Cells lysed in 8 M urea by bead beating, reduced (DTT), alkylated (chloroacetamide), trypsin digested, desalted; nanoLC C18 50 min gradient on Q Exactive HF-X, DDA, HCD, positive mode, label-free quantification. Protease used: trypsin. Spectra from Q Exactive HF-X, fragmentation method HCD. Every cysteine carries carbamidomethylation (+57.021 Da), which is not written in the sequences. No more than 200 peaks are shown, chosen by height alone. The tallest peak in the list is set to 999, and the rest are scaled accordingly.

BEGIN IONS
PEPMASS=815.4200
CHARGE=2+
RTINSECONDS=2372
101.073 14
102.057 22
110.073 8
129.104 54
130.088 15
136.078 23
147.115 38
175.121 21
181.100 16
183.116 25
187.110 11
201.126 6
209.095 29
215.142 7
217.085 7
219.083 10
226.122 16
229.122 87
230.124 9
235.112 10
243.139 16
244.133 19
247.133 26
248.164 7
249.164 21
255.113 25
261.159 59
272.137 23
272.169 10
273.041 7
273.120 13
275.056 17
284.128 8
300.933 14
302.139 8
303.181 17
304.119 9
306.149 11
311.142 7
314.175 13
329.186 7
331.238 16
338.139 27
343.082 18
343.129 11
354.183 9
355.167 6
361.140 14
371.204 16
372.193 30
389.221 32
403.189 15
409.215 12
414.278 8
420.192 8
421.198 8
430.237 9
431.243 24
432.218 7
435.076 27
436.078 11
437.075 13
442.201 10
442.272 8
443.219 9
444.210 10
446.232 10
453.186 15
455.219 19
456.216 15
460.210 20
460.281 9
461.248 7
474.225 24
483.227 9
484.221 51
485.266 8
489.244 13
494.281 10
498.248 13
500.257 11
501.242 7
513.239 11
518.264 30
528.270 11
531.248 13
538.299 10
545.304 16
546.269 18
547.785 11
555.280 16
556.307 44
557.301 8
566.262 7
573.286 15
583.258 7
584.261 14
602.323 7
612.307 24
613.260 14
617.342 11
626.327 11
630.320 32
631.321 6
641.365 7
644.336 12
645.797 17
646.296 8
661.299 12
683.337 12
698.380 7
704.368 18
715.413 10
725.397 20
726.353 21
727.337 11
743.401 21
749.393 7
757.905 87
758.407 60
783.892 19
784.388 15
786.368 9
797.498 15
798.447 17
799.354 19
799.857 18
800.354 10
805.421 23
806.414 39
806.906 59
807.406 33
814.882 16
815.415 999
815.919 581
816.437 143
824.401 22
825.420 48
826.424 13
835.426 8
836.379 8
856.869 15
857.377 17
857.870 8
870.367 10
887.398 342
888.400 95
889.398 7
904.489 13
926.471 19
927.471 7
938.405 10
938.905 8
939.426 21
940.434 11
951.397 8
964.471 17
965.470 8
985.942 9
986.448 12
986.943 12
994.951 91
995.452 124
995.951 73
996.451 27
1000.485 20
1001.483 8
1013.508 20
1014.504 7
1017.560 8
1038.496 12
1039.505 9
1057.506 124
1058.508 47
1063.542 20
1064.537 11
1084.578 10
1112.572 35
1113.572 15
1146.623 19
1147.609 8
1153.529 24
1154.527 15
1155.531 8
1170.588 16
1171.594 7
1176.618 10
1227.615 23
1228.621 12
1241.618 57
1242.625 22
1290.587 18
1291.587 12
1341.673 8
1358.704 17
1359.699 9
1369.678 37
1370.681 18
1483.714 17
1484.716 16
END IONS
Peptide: DRPDEIVTSVEQNK
Chance of being right: 0.99
Modified residues: none; Molecular formula: C67H112N20O27; Calculated monoisotopic mass: 1628.8006 Da; Precursor error: +15.2 ppm; Protein's organism: Brochothrix thermosphacta; Measured neutral mass: 1628.825 Da
Explained peaks: Imm-Q 101.07, Imm-E 102.06, y1-H2O 129.10, y1-NH3 130.09, y1 147.12, y2-NH3 244.13, b2-NH3 255.11, y2 261.16, b2 272.14, y3-NH3 372.19, y3 389.22, b8-NH3²⁺ 455.22, b4 484.22, b9-H2O²⁺ 498.25, y4-H2O 500.26, y4-NH3 501.24, y4 518.26, b10-H2O²⁺ 547.79, b11-H2O²⁺ 612.31, b5 613.26, y5 617.34, y6 704.37, b6 726.35, y13-NH3²⁺ 749.39, y13²⁺ 757.91, y13²⁺ M+1 758.41, y7 805.42, prec-H2O²⁺ 806.41, prec-NH3²⁺ 806.91, prec-NH3²⁺ M+1 807.41, prec²⁺ 815.42, prec²⁺ M+1 815.92, b7 825.42, b7 M+1 826.42, y8 904.49, b8 926.47, b8 M+1 927.47, b9 1013.51, b9 M+1 1014.50, y9 1017.56, a10 1084.58, b10 1112.57, b10 M+1 1113.57, y10 1146.62, b11 1241.62, b11 M+1 1242.63, y12-NH3 1341.67, y12 1358.70, y12 M+1 1359.70, b12 1369.68, b12 M+1 1370.68, b13 1483.71, b13 M+1 1484.72
Further peaks fit a co-eluting peptide: VSDTGIGIPEDDQQR/2 at m/z 815.41, with y1 175.12, b2 187.11, b3 302.14, y2 303.18, b4 403.19, y3 431.24, b5 460.21, y4 546.27, b7 630.32, y5 661.30, b8 743.40, y7 887.40, y8 1000.49, y9 1057.51, y10 1170.59, y11 1227.62